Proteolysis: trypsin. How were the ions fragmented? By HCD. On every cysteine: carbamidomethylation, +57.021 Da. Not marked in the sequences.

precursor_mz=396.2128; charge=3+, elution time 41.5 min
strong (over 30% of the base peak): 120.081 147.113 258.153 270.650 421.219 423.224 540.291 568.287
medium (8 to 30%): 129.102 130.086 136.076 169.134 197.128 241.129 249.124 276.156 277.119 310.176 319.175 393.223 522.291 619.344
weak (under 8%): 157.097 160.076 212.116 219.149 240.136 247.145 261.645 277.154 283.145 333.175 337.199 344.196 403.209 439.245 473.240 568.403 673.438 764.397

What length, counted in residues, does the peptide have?
Its length is 9 residues.

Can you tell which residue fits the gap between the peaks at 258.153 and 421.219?
The difference is 163.066, which corresponds to tyrosine (Y), residue mass 163.063.

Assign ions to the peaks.
120.081 → imm. F
129.102 → y1-H2O
130.086 → y1-NH3
136.076 → imm. Y
147.113 → y1
169.134 → int(PV-CO)
197.128 → int(PV)
212.116 → y3 2+
219.149 → int(VF-CO)
241.129 → b2-NH3
247.145 → int(VF)
249.124 → int(FE-CO)
258.153 → b2
276.156 → y2
277.119 → int(FE)
310.176 → y5 2+
333.175 → b5 2+
344.196 → int(FPV)
393.223 → a3
403.209 → b3-H2O
421.219 → b3
423.224 → y3
473.240 → int(PVFE)
522.291 → y4
540.291 → a4
568.287 → b4
619.344 → y5

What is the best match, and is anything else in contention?
TRYFPVFEK
Certainty: high, 99%
Alternatives: none

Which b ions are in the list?
b2, b3, b4 and b5.

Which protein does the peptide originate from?
Glutathione S-transferase A4 (Gsta4, P24472, Mus musculus), residues 130 to 138.